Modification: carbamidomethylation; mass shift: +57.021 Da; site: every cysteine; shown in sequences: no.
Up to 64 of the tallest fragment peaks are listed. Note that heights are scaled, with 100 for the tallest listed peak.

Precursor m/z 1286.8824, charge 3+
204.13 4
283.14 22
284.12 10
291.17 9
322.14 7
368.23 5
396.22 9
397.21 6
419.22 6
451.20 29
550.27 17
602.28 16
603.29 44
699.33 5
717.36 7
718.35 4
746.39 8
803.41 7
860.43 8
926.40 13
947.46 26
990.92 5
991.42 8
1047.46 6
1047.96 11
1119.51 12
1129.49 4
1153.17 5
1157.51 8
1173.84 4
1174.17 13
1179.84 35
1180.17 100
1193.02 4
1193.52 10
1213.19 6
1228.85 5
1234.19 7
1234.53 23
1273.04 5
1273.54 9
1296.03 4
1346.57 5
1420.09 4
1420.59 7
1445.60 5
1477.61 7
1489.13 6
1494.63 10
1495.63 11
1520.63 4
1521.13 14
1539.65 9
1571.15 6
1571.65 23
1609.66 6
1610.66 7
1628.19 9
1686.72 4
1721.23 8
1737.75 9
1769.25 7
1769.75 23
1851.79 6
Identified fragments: {"y2 +GK": 204.13, "y3 +S": 291.17, "y4 +C": 451.20, "y5 +V": 550.27, "y7 +PV": 746.39, "y8 +G": 803.41, "y9 +G": 860.43, "y10 +S": 947.46, "y12 +GD": 1119.51, "y15 +SCQ": 1494.63, "y16 +D": 1609.66, "y17 +K": 1737.75, "y19 +GG": 1851.79, "y19++": 926.40, "y20++ +E": 990.92, "y21++ +L": 1047.46, "y23++ +GY": 1157.51, "y24++ +A": 1193.02, "y25++ +C": 1273.04, "y26++ +F": 1346.57, "y27++ +M[Oxidation]": 1420.09, "y28++ +N[Deamidated]": 1477.61, "y29++ +S": 1521.13, "y30++ +T": 1571.65, "y31++ +I": 1628.19, "y34++ +PGQ": 1769.25, "y34+++": 1179.84, "y35+++ +Y": 1234.19, "b3 +SAY": 322.14, "b7": 717.36, "y28-CH4SO++": 1445.60, "y29-CH4SO++": 1489.13, "y30-CH4SO++": 1539.65, "internal-PGQ": 283.14, "internal-PGQI": 396.22, "y20++ isotope": 991.42, "y21++ isotope": 1047.96, "y34+++ isotope": 1180.17, "y24++ isotope": 1193.52, "y35+++ isotope": 1234.53, "y25++ isotope": 1273.54, "y27++ isotope": 1420.59, "y15 isotope": 1495.63, "y16 isotope": 1610.66, "y34++ isotope": 1769.75}
Peptide: SAYPGQITSN[Deamidated]M[Oxidation]FCAGYLEGGKDSCQGDSGGPVVCSGK
Certainty: 98%
Mods: deamidation on N10 and oxidation on M11
Formula: C159H244N44O60S4
Precursor error: -0.6 ppm
Matched intensity: 79%
Species: Bos taurus
Precursor neutral mass: 3857.625 Da
Residues whose order the peaks leave open: S1-A2, P4-Q6, G15-Y16, S23-Q25, G26-D27, P31-V32, G36-K37

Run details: Taxonomy: Homo sapiens. The study characterizes the extracellular matrix of primary liver cancers (hepatocellular carcinoma and cholangiocarcinoma) by decellularizing tumor and adjacent liver tissue and profiling the matrix proteome, alongside mechanical testing. Tumor and adjacent non-tumor matrix scaffolds from patients were analyzed by label-free proteomics, some with repeat injections. Proteolytic enzyme: trypsin. Acquired on Orbitrap Fusion Lumos with HCD.